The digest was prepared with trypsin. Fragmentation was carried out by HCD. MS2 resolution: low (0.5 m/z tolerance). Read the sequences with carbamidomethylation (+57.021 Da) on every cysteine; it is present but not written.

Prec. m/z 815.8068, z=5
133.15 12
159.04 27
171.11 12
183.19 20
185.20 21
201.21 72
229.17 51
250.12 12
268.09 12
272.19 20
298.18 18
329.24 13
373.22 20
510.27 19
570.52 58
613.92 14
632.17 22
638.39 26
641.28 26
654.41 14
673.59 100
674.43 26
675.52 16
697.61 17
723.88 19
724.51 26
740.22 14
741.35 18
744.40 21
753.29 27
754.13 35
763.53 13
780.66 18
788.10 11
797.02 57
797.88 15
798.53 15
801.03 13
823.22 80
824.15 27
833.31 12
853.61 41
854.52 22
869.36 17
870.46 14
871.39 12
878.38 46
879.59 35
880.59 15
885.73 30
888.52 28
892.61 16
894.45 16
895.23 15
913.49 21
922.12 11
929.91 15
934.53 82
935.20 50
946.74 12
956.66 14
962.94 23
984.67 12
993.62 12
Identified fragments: 673.59 -> y(11)²⁺, 201.21 -> a(2), 797.02 -> y(13)²⁺, 229.17 -> b(2), 853.61 -> y(14)²⁺, 641.28 -> y(5), 272.19 -> y(2), 373.22 -> y(3), 510.27 -> y(4) or b(5), 697.61 -> y(18)³⁺, 869.36 -> y(7), 894.45 -> b(17)²⁺, 740.22 -> y(6), 763.53 -> y(20)³⁺, 993.62 -> b(19)²⁺
First choice: EVLPASPRPDQSRPTGVPTPTSVLSCPSYEEVMHTPR (prob. 90%)
Modifications: only the fixed ones | Theoretical neutral mass: 4073.9939 Da | Share of listed intensity explained: 30% | Backbone bonds with an ion: 11 of 36 | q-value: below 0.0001 | Precursor neutral mass: 4073.998 Da | Stretches of unproven order: E1-V2, L3-V17, P18-T19, P20-V23, S25-C26, P27-E30, M33-H34, P36-R37